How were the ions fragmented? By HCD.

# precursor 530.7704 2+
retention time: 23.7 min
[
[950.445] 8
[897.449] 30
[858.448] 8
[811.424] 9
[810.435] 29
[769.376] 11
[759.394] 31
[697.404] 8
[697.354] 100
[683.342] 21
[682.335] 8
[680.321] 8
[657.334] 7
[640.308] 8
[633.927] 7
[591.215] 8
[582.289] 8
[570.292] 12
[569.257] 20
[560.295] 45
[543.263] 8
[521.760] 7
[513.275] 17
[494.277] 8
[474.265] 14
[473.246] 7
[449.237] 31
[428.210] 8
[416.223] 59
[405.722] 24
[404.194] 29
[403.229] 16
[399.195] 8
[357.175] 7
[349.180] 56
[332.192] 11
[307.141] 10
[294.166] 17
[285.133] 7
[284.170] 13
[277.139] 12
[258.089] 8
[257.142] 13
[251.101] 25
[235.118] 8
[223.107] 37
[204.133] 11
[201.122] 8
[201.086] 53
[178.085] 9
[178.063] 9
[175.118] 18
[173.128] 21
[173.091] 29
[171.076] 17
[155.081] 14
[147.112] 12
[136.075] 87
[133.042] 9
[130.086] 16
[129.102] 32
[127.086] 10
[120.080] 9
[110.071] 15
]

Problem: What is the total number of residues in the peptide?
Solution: It has 8 residues.

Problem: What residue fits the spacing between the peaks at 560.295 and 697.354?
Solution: With a residue mass of 137.059, histidine (H) matches the gap of 137.059.

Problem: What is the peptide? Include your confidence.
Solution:
1. YSIHRPC[Carbamidomethyl]K [high]

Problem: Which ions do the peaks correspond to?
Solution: 110.071: imm(H), 129.102: y(1)-H2O, 130.086: y(1)-NH3, 133.042: imm(C(cam)), 136.075: imm(Y), 147.112: y(1), 173.128: int. SI-CO, 201.122: int. SI, 223.107: a(2), 251.101: b(2), 258.089: int. PC[Carbamidomethyl], 294.166: int. HR, 307.141: y(2), 349.180: y(5)++, 404.194: y(3), 405.722: y(6)++, 449.237: y(7)++, 494.277: int. SIHR, 521.760: precursor-H2O++, 543.263: y(4)-NH3, 560.295: y(4), 680.321: y(5)-NH3, 697.354: y(5), 810.435: y(6)

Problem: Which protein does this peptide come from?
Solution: Microfibrillar-associated protein 2 (MFAP2, P55001), residues 108 to 115.